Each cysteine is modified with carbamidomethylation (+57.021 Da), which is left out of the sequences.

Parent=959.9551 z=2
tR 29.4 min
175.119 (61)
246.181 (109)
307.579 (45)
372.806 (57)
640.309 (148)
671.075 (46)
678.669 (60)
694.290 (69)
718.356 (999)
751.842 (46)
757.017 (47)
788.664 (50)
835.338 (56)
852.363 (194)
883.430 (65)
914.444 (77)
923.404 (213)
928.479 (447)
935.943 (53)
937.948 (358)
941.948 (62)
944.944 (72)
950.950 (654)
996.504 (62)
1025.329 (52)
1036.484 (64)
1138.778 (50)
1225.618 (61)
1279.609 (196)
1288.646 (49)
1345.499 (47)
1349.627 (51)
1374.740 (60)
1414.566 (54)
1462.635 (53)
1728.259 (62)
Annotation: 718.356 is y14^2 | 950.950 is precursor-H2O^2 | 923.404 is y9 | 1279.609 is y13 | 852.363 is y8 | 640.309 is b6 | 694.290 is y6 | 883.430 is b9 | 1036.484 is y10 | 996.504 is b10 | 1225.618 is b13 | 175.119 is y1 | 835.338 is y8-NH3
Shortlist:
- [Gln->pyro-Glu]-QTVGDRGSVIAGTGSNCTR (90%)
Modified residues: cyclisation to pyroglutamate on the N-terminus | Calculated monoisotopic mass: 1917.8963 Da | Mass error: -0.3 ppm | Matched intensity: 59% | Cleavages seen: 7 of 18 | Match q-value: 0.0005 | Protein: 4-hydroxy-tetrahydrodipicolinate synthase (dapA, Q55513) | Stretches of unproven order: Q1-D5, G7-V9, G12-T13, G14-T18

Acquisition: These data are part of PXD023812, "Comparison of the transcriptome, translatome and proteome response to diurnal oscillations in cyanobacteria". The sample was obtained from Synechocystis sp. PCC 6803 substr. GT-I. Sample details: strain: PCC 6803 substrain GT-I; material: cells; medium: BG-11; setting: turbidostat photobioreactor, artificial day-night light regime, 7% CO2. Protease for the digest: trypsin. Fragmentation by HCD; spectra measured on Q Exactive HF.